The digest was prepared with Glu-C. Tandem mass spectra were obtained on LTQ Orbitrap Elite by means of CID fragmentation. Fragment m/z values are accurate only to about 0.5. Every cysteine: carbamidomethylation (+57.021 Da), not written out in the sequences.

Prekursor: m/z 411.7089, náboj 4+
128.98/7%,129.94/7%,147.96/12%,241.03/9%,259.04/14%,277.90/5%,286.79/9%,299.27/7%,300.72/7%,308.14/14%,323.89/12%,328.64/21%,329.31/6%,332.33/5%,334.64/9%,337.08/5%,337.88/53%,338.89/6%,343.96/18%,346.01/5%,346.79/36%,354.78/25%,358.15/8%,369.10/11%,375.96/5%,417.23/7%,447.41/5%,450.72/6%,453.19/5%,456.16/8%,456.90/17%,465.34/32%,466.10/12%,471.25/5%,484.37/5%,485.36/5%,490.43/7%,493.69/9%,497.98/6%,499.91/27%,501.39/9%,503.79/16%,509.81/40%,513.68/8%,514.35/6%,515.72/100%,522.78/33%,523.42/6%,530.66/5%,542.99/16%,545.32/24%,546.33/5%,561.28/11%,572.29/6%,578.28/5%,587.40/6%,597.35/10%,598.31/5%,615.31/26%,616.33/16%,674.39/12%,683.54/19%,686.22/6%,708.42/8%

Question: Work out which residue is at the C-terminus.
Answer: Glutamate, E.

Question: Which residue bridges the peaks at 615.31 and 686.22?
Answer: The two peaks differ by 70.91; this matches alanine (A), residue mass 71.04.

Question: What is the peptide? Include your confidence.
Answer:
1. VKNEEDDKAPKIEE: 0.99

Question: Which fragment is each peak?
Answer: y(1) 147.96; y(2)-H2O 259.04; y(5)(2+) 308.14; y(6)(2+) or b(9)(3+) 343.96; y(8)(2+) 465.34; b(4) 471.25; b(13)(3+) 499.91; b(9)(2+) or y(13)(3+) 515.72; y(9)(2+) 522.78; y(10)(2+) 587.40; y(5)-H2O 597.35; y(5) 615.31; y(6) 686.22